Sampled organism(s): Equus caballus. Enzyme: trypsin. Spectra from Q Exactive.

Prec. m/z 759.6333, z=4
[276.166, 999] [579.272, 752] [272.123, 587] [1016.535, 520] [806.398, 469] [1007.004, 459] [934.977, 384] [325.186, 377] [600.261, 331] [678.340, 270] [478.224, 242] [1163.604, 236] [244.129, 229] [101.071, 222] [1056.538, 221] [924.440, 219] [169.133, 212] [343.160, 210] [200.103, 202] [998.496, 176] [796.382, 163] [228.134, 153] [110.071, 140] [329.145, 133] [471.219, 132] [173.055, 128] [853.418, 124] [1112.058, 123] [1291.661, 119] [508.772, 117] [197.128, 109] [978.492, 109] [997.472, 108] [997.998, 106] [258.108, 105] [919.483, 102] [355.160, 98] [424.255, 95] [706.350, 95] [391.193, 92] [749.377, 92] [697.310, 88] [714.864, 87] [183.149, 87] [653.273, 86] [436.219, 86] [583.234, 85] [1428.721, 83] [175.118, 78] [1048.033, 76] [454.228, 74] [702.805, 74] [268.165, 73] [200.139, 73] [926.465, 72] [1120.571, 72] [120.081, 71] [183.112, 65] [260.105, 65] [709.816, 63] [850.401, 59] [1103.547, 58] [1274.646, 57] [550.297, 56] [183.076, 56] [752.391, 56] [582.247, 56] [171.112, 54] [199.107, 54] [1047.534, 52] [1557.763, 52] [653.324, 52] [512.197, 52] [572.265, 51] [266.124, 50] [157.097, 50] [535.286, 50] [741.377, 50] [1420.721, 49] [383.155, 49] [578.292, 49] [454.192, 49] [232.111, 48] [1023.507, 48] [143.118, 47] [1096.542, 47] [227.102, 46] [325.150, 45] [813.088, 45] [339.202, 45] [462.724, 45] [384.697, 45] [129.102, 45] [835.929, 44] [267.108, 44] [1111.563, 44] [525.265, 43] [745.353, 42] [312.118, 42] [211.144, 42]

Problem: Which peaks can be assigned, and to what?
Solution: y1 at 175.118, y2 at 276.166, y3 at 391.193, y4 at 478.224, y5 at 579.272, y6 at 678.340, y7 at 749.377, y8 at 806.398, y9 at 919.483, y10 at 1016.535, y10++ at 508.772, y11 at 1163.604, y12 at 1291.661, y13 at 1428.721, y13++ at 714.864, y14 at 1557.763, y15++ at 835.929, y17++ at 934.977, y18++ at 978.492, y19++ at 1007.004, y20++ at 1056.538, y21++ at 1120.571, b2 at 173.055, b3 at 272.123, b4 at 343.160, b5 at 471.219, b6 at 600.261, b7 at 697.310, b8 at 796.382, b9 at 924.440, b10 at 1023.507, y12-NH3 at 1274.646, y13-NH3++ at 706.350, y17-NH3++ at 926.465, y19-H2O++ at 997.998, y19-NH3++ at 998.496, y20-H2O++ at 1047.534, y20-NH3++ at 1048.033, y21-H2O++ at 1111.563, y21-NH3++ at 1112.058, b4-H2O at 325.150, b5-NH3 at 454.192, b6-H2O at 582.247, b6-NH3 at 583.234, a3 at 244.129, a6 at 572.265, internal-GV-CO at 129.102, internal-VA-CO at 143.118, internal-GV at 157.097, internal-PV-CO at 169.133, internal-VA at 171.112, internal-PL-CO at 183.149, internal-PV at 197.128, internal-PT at 199.107, internal-AQ at 200.103, internal-VQ-CO at 200.139, internal-PL at 211.144, internal-EP at 227.102, internal-VQ at 228.134, internal-QE at 258.108, internal-HQ at 266.124, internal-EH at 267.108, internal-PLG at 268.165, internal-PVQ at 325.186, internal-AQE at 329.145, internal-PLGA at 339.202, internal-QEP at 355.160, internal-PVQV at 424.255, internal-QEPV at 454.228, internal-PTIEH at 578.292, Imm-Q at 101.071, Imm-H at 110.071, Imm-F at 120.081

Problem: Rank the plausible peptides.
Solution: DGVAQEPVQVGSPTIEHQFPLGAVTSDTR (confidence 0.99)